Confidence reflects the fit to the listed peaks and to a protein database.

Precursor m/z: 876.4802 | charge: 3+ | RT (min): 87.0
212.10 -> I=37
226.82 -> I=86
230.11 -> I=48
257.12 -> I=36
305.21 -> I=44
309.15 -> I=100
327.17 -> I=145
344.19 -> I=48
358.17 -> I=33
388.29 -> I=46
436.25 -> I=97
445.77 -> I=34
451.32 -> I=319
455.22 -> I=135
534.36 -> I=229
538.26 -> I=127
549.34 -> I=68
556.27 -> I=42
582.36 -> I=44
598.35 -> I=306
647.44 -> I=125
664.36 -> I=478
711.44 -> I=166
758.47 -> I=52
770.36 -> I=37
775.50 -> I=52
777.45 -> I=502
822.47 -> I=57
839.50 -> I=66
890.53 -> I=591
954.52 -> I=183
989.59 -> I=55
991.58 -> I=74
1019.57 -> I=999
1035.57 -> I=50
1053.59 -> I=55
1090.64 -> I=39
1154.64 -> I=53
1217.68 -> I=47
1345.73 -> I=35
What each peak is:
212.10: internal TQ-18
230.11: internal TQ
257.12: internal QQ
305.21: intact tag
309.15: internal PTQ-18
327.17: internal PTQ
358.17: internal TQQ
436.25: b1
451.32: y1
455.22: internal PTQQ
534.36: y2-64
549.34: b2
556.27: internal PTQQT
598.35: y2
647.44: y3-64
664.36: b3
711.44: y3
775.50: y4-64
777.45: b4
822.47: y4-17
839.50: y4
890.53: b5
954.52: y5
989.59: y6-64
991.58: a6
1019.57: b6
1035.57: y6-18
1053.59: y6
1090.64: y7-64
1154.64: y7
1217.68: b8
1345.73: b9
Match: [+304.2071]-MLDILEPTQQTVDQLM[+15.9949]K[+304.2071]
Probability: 0.99
Competing matches: none found
Modifications: a TMTpro tag on the N-terminus, oxidation on M16 and a TMTpro tag on K17
Calculated mass: 2626.4207 Da
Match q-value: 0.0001
Protein: Small ribosomal subunit protein uS10 (rpsJ, Q6MJ14)
Position in protein: 73-89
Protein's organism: Bdellovibrio bacteriovorus
Precursor neutral mass: 2626.419 Da

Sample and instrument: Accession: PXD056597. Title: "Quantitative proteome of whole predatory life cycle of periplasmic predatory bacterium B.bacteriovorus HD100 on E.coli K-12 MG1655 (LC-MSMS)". The sample originates from Bdellovibrio bacteriovorus HD100. Experimental condition: strain: HD100 and K-12 MG1655; material: cell pellet; genotype: wild type; medium: Ca/HEPES buffer. Enzyme used for proteolysis: trypsin. Run on Orbitrap Fusion Lumos.